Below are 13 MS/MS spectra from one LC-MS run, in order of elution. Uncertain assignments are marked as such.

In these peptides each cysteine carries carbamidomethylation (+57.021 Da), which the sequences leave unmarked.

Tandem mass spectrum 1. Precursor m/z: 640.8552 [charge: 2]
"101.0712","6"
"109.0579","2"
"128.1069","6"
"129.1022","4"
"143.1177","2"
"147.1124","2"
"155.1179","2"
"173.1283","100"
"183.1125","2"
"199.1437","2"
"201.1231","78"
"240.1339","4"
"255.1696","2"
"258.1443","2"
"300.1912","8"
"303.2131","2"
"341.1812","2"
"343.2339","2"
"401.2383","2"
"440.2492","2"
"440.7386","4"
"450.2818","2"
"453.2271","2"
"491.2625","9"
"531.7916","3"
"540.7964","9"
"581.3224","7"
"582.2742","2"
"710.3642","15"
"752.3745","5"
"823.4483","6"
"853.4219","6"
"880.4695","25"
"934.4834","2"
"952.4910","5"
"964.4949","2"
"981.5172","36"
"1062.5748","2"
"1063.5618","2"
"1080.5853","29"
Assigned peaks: {"a2": 173.1283, "b2": 201.1231, "y8": 981.5172, "y9": 1080.5853, "y7": 880.4695, "y5": 710.3642, "y9^2+": 540.7964, "y8^2+": 491.2625, "b3": 300.1912, "y4": 581.3224, "y6": 823.4483, "y1-H2O": 129.1022, "int(VTG-H2O)": 240.1339, "y7^2+": 440.7386, "y9-H2O^2+": 531.7916, "y3": 450.2818, "int(VTG)": 258.1443, "y2": 303.2131, "b2-H2O": 183.1125, "y8-NH3": 964.4949, "b4": 401.2383, "y9-NH3": 1063.5618, "y9-H2O": 1062.5748, "y1": 147.1124, "b5-H2O": 440.2492, "int(VV)": 199.1437}
Plausible peptides: {"TVVTGIEMFRK": "99%"}

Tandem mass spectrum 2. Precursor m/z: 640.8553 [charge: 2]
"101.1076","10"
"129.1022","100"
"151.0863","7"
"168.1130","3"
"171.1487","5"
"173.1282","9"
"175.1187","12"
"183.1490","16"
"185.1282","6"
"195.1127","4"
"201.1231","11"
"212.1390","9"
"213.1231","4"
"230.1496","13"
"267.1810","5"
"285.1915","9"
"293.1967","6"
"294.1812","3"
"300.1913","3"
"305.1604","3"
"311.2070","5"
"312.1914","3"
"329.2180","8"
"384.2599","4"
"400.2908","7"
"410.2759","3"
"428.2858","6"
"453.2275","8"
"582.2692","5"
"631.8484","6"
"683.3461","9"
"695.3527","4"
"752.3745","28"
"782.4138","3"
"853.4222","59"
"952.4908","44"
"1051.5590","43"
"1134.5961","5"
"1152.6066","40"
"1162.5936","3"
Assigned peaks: {"y7": 853.4222, "y8": 952.4908, "y9": 1051.5590, "y10": 1152.6066, "y6": 752.3745, "b2": 230.1496, "y1": 175.1187, "int(TV)": 201.1231, "a1": 101.1076, "int(TV-CO)": 173.1282, "b2-H2O": 212.1390, "y3": 453.2275, "b3": 329.2180, "a4": 400.2908, "b4": 428.2858, "parent-H2O^2+": 631.8484, "b3-H2O": 311.2070, "y4": 582.2692, "y10-H2O": 1134.5961, "b2-NH3": 213.1231, "y5": 695.3527, "b4-H2O": 410.2759, "y2-NH3": 305.1604, "int(TVV)": 300.1913, "b3-NH3": 312.1914}
Plausible peptides: {"KTVVTGIEMFR": "99%"}

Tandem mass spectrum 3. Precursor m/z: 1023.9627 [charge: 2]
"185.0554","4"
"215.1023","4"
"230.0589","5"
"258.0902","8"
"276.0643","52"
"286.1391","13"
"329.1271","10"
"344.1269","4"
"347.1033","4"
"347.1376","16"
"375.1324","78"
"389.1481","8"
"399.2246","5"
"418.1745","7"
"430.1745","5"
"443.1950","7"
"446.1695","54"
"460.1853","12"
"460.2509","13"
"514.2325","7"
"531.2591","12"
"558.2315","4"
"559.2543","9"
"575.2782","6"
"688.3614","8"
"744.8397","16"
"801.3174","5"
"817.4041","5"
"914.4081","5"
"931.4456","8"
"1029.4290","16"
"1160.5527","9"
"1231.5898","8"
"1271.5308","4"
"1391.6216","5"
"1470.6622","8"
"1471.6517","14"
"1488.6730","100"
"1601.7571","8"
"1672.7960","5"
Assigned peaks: {"y14": 1488.6730, "b3": 375.1324, "b4": 446.1695, "b2": 276.0643, "y14^2+": 744.8397, "a3": 347.1376, "y14-NH3": 1471.6517, "int(DVA)": 286.1391, "y5": 460.2509, "a5": 531.2591, "int(PCA)": 329.1271, "y11": 1160.5527, "b5": 559.2543, "y9": 931.4456, "y15": 1601.7571, "y12": 1231.5898, "int(PC)": 258.0902, "y14-H2O": 1470.6622, "y7": 688.3614, "a4": 418.1745, "y6": 575.2782, "y13": 1391.6216, "y8": 817.4041, "int(PCAT)": 430.1745, "y16": 1672.7960, "int(DVAL)": 399.2246, "int(PCATQ)": 558.2315, "int(DV)": 215.1023}
Plausible peptides: {"CDVALPCATQNELDGNAAK": "99%"}

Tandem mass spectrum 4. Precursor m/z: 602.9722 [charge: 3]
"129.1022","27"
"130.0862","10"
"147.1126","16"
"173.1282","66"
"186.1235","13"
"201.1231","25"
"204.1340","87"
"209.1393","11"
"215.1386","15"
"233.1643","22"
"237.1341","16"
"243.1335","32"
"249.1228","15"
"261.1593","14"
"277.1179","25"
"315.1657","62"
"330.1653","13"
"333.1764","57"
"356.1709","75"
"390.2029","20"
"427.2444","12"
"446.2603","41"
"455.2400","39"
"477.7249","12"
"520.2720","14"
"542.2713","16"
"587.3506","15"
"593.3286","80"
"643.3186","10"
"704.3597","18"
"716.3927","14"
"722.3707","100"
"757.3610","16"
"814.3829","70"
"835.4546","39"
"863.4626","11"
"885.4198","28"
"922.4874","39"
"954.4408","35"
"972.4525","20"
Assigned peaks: {"y6": 722.3707, "y2": 204.1340, "y5": 593.3286, "b3": 356.1709, "b9": 814.3829, "int(SL-CO)": 173.1282, "y3-H2O": 315.1657, "y3": 333.1764, "y4": 446.2603, "y7": 835.4546, "b4": 455.2400, "y8": 922.4874, "b11-H2O": 954.4408, "int(LE)": 243.1335, "b10": 885.4198, "y1-H2O": 129.1022, "int(SL)": 201.1231, "int(EF)": 277.1179, "int(FL-CO)": 233.1643, "b11": 972.4525, "int(LEF)": 390.2029, "y6-H2O": 704.3597, "b8": 757.3610, "y1": 147.1126, "int(HV)": 237.1341, "b5": 542.2713, "int(LE-CO)": 215.1386, "int(EF-CO)": 249.1228, "int(FL)": 261.1593, "int(SLE)": 330.1653, "y2-H2O": 186.1235, "b11-H2O^2+": 477.7249, "a4": 427.2444, "int(HV-CO)": 209.1393, "y1-NH3": 130.0862, "b6": 643.3186}
Plausible peptides: {"FAHVSTGGGASLEFLEGK": "99%"}

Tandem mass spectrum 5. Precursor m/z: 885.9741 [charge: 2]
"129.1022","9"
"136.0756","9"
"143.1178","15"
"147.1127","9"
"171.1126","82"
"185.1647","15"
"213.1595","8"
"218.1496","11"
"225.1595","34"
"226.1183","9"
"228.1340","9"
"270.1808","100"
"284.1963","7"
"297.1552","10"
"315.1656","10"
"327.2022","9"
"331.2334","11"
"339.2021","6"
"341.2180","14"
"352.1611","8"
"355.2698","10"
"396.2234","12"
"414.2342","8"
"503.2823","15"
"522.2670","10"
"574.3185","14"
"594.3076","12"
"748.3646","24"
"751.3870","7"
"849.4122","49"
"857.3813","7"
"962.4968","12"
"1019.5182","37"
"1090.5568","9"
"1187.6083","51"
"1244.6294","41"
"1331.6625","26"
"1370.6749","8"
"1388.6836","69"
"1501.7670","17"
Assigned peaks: {"b3": 270.1808, "b2": 171.1126, "y15": 1388.6836, "y12": 1187.6083, "y8": 849.4122, "y13": 1244.6294, "y10": 1019.5182, "y14": 1331.6625, "y7": 748.3646, "y16": 1501.7670, "a2": 143.1178, "int(VI-CO)": 185.1647, "int(AVIG)": 341.2180, "y9": 962.4968, "y12^2+": 594.3076, "y3": 331.2334, "y2": 218.1496, "int(IGSG)": 315.1656, "y11": 1090.5568, "int(GPA)": 226.1183, "y1": 147.1127, "y1-H2O": 129.1022, "y15-H2O": 1370.6749, "int(VI)": 213.1595, "y16^2+": 751.3870, "int(AVI)": 284.1963, "int(PAGL)": 339.2021}
Plausible peptides: {"VAVIGSGPAGLTCAADLAK": "99%"}

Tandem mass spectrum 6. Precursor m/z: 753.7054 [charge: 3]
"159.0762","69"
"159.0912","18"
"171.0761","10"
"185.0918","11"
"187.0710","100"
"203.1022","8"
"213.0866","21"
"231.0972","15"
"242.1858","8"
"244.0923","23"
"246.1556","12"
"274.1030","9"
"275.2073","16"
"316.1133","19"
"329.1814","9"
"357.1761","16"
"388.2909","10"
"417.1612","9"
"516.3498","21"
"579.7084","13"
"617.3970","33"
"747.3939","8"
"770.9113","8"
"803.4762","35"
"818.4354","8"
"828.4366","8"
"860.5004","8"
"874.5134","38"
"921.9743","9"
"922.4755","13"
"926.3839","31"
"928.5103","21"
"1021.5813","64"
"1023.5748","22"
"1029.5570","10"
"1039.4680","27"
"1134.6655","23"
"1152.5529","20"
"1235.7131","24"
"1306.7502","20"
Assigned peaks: {"b2": 187.0710, "a2": 159.0762, "y9": 1021.5813, "y8": 874.5134, "y7": 803.4762, "y6": 617.3970, "y11": 1235.7131, "y10": 1134.6655, "int(ET-H2O)": 213.0866, "y5": 516.3498, "y12": 1306.7502, "b3": 316.1133, "imm. W": 159.0912, "y2": 275.2073, "int(ET)": 231.0972, "y17^2+ 13C": 922.4755, "y3": 388.2909, "b4": 417.1612, "y17^2+": 921.9743, "int(ET-CO)": 203.1022, "y14^2+": 770.9113, "int(LK)": 242.1858}
Plausible peptides: {"GEETSTNSM(+15.99)ATIFAWTGALKK": "99%"}

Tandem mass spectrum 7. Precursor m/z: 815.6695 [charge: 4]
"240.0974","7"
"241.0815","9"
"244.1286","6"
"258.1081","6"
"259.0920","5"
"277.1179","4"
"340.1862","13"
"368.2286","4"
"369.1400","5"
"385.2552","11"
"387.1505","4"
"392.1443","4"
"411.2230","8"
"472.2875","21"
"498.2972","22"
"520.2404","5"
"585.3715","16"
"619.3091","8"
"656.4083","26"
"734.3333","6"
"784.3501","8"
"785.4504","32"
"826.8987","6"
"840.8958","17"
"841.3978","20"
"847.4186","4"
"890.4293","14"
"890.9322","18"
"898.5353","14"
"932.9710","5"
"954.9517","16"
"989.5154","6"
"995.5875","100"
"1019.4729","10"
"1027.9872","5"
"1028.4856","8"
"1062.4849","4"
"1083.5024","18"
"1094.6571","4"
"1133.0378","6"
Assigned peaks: {"y9": 995.5875, "y7": 785.4504, "y6": 656.4083, "y9^2+": 498.2972, "y4": 472.2875, "b14^2+ 13C": 841.3978, "b15^2+ 13C": 890.9322, "b18^2+": 1083.5024, "b14^2+": 840.8958, "y5": 585.3715, "b16^2+": 954.9517, "b15^2+": 890.4293, "y8": 898.5353, "int(PLE)": 340.1862, "y3": 385.2552, "b17^2+": 1019.4729, "int(EE-H2O)": 241.0815, "int(PLEA)": 411.2230, "b13^2+": 784.3501, "b5": 619.3091, "int(EQ-H2O)": 240.0974, "int(EQ)": 258.1081, "int(DK)": 244.1286, "b19^2+": 1133.0378, "b6": 734.3333, "int(EEQ-H2O)": 369.1400, "int(EE)": 259.0920, "b4": 520.2404, "y10": 1094.6571, "b7": 847.4186, "b2": 277.1179, "y3-NH3": 368.2286, "int(EEQ)": 387.1505, "b3": 392.1443}
Plausible peptides: {"FEDKVDLYDDRGNLVEEQVPLEALSPLR": "99%"}

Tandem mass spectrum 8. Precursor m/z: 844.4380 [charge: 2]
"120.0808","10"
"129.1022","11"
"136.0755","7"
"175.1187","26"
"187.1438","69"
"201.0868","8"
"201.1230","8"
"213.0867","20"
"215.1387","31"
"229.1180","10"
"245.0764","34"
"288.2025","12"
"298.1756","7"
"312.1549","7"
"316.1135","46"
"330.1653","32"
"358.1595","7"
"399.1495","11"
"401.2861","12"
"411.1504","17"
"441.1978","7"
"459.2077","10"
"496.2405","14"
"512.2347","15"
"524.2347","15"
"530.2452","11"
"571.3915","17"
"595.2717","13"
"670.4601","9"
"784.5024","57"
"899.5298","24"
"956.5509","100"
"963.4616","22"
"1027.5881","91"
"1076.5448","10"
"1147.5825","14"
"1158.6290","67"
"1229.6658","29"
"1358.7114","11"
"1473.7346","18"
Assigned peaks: {"y9": 956.5509, "y10": 1027.5881, "a2": 187.1438, "y11": 1158.6290, "y7": 784.5024, "int(DEA)": 316.1135, "int(DE)": 245.0764, "b3": 330.1653, "b2": 215.1387, "y12": 1229.6658, "y1": 175.1187, "y8": 899.5298, "y14": 1473.7346, "y5": 571.3915, "b5-H2O": 512.2347, "y3": 401.2861, "y2": 288.2025, "b5": 530.2452, "y13": 1358.7114, "int(LD)": 229.1180, "b4": 459.2077, "y6": 670.4601, "int(EA)": 201.0868, "int(LD-CO)": 201.1230, "b4-H2O": 441.1978, "b3-H2O": 312.1549, "int(LDE)": 358.1595}
Plausible peptides: {"TLDEAMAGDNVGLLLR": "99%"}

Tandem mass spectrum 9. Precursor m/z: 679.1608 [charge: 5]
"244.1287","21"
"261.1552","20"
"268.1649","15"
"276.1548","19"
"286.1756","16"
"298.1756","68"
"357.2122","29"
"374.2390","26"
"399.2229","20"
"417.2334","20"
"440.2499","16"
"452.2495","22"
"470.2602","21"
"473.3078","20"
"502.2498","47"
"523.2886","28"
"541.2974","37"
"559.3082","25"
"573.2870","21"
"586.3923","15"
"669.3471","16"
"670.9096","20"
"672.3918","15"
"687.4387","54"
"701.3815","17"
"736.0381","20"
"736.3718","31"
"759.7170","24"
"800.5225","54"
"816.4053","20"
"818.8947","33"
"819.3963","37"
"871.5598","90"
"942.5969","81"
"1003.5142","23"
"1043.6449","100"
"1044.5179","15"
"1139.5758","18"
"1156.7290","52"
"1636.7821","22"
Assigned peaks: {"b3-H2O": 298.1756, "y4": 502.2498, "y14^2+ 13C": 819.3963, "b6-H2O": 541.2974, "y14^2+": 818.8947, "y20^3+ 13C": 736.3718, "int(IDK)": 357.2122, "b6": 559.3082, "y21^3+": 759.7170, "y18^2+": 1003.5142, "y14": 1636.7821, "y5": 573.2870, "int(TAA)": 244.1287, "b5-H2O": 470.2602, "b4-H2O": 399.2229, "b4": 417.2334, "y20^3+": 736.0381, "y7": 816.4053, "y2": 276.1548, "y6": 701.3815, "y18^3+": 669.3471, "int(LTA)": 286.1756, "b7": 672.3918, "y9": 1044.5179, "int(LTA-H2O)": 268.1649}
Plausible peptides: {"TTLTAAITQTLAAEGLAKPQGYFDIDKAPEEK": "90%"}

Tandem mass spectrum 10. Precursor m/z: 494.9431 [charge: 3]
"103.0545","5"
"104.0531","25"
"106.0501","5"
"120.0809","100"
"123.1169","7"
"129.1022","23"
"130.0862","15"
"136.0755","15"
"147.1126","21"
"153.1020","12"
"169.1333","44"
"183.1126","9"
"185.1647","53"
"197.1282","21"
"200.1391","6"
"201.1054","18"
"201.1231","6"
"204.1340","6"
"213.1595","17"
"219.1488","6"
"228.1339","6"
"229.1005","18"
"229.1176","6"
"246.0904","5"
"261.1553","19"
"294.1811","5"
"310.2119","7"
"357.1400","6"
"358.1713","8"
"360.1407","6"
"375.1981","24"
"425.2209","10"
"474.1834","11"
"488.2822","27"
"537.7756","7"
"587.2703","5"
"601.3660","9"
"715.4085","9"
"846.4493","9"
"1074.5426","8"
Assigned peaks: {"a2": 185.1647, "int(PV-CO)": 169.1333, "y5": 488.2822, "imm. M": 104.0531, "y4": 375.1981, "y1-H2O": 129.1022, "int(PV)": 197.1282, "y1": 147.1126, "y3": 261.1553, "int(PM)": 229.1005, "int(PM-CO)": 201.1054, "b2": 213.1595, "y1-NH3": 130.0862, "int(PMMN)": 474.1834, "int(PVPM)": 425.2209, "y6": 601.3660, "y7": 715.4085, "y8": 846.4493, "y4-NH3": 358.1713, "y10": 1074.5426, "y10^2+": 537.7756, "b3": 310.2119, "int(NI-CO)": 200.1391, "y2": 204.1340, "int(PMM)": 360.1407, "int(NI)": 228.1339, "int(MN)": 246.0904, "int(PVP)": 294.1811, "int(PMMNI)": 587.2703}
Plausible peptides: {"VLPVPMMNIINGGK": "70%", "VLPVPMMNILNGGK": "30%"}
The sequence fits with Ile and with Leu.

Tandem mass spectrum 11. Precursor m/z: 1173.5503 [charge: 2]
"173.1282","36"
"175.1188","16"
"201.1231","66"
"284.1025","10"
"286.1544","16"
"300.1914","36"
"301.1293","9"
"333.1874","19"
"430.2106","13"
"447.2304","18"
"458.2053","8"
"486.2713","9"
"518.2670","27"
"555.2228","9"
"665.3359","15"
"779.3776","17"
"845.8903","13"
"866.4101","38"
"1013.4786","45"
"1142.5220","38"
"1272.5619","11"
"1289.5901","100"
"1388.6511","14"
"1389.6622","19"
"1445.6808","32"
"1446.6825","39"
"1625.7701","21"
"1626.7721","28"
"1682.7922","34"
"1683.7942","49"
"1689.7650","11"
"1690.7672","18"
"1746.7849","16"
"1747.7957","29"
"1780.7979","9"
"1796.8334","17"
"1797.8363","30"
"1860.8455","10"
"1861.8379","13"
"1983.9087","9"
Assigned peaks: {"y11": 1289.5901, "b2": 201.1231, "y16-CH4SO 13C": 1683.7942, "y9": 1013.4786, "y13 13C": 1446.6825, "y10": 1142.5220, "y8": 866.4101, "a2": 173.1282, "b3": 300.1914, "y16-CH4SO": 1682.7922, "y13": 1445.6808, "y17-CH4SO 13C": 1797.8363, "y16 13C": 1747.7957, "y15-CH4SO 13C": 1626.7721, "y5": 518.2670, "y15-CH4SO": 1625.7701, "y3": 333.1874, "y12 13C": 1389.6622, "y4": 447.2304, "y15 13C": 1690.7672, "y7": 779.3776, "y17-CH4SO": 1796.8334, "int(VW)": 286.1544, "y1": 175.1188, "y16": 1746.7849, "y6": 665.3359, "y12": 1388.6511, "y17 13C": 1861.8379, "y11-NH3": 1272.5619, "y15": 1689.7650, "y17": 1860.8455, "int(WN)": 301.1293, "b4": 486.2713}
Plausible peptides: {"TVVWNGPM(+15.99)GVFEFSNFANGTR": "99%"}

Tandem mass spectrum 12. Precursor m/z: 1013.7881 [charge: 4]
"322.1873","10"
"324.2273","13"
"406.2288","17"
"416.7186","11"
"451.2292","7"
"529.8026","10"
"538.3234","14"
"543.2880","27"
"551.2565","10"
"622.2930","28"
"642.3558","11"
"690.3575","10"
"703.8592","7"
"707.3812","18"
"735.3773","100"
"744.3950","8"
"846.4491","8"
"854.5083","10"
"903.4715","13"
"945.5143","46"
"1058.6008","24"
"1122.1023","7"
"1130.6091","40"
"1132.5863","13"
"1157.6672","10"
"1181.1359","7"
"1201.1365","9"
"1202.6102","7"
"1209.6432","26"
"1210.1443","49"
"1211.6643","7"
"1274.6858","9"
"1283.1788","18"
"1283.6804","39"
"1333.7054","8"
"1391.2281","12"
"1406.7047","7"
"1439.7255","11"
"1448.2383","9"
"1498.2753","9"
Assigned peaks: {"b7": 735.3773, "y22^2+ 13C": 1210.1443, "b9": 945.5143, "y20^2+": 1130.6091, "y23^2+ 13C": 1283.6804, "b6": 622.2930, "y5": 543.2880, "y22^2+": 1209.6432, "b10": 1058.6008, "a7": 707.3812, "y23^2+": 1283.1788, "y4": 406.2288, "int(PLIVD)": 538.3234, "int(IPL)": 324.2273, "b8^2+": 416.7186, "y6": 642.3558, "y26-NH3^2+": 1439.7255, "b3": 322.1873, "b11": 1157.6672, "b10^2+": 529.8026, "y8": 854.5083, "y22-NH3^2+": 1201.1365, "y26^2+": 1448.2383, "b27-NH3^2+": 1498.2753, "y24^2+": 1333.7054, "b14^2+": 744.3950, "b4": 451.2292, "y20-NH3^2+": 1122.1023, "y21^2+": 1181.1359}
Plausible peptides: {"IAHENGIPLIVDNTFGTPYLIRPFEFGADIVVHSATK": "90%"}

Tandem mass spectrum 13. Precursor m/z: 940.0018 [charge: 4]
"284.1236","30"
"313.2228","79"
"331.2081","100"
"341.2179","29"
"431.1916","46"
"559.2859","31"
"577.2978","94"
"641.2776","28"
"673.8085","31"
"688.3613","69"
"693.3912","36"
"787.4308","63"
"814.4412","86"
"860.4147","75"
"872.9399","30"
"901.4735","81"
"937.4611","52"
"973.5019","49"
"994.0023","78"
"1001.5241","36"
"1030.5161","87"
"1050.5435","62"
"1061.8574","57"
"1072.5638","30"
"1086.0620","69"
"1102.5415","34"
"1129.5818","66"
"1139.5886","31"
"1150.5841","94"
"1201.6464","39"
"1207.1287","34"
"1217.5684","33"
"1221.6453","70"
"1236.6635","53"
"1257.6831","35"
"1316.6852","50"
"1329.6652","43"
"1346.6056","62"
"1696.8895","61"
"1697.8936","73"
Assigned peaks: {"a4": 313.2228, "b17 13C": 1697.8936, "y6": 688.3613, "y7": 787.4308, "b17": 1696.8895, "y25^2+": 1236.6635, "y12": 1316.6852, "int(PFAD)": 431.1916, "y9": 1001.5241, "y33^3+": 1139.5886, "y10": 1072.5638, "b4": 341.2179}
Plausible peptides: {"VGAIFMVDMAHIAGLVAAGVHPSPVPFADVVTTTTHK": "60%"}

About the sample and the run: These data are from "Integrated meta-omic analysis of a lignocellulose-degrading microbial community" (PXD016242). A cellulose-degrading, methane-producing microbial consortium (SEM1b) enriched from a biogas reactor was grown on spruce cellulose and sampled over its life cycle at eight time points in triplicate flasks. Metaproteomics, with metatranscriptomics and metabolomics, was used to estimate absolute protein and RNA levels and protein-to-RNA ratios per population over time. Sample details: organism: SEM1b microbial consortium (Ruminiclostridium thermocellum, Coprothermobacter proteolyticus, Methanothermobacter thermautotrophicus and others); material: cells from culture; medium: spruce cellulose medium; time: 13 h. Proteolysis was carried out with trypsin. The instrument in this experiment was Q Exactive; ions were fragmented by HCD.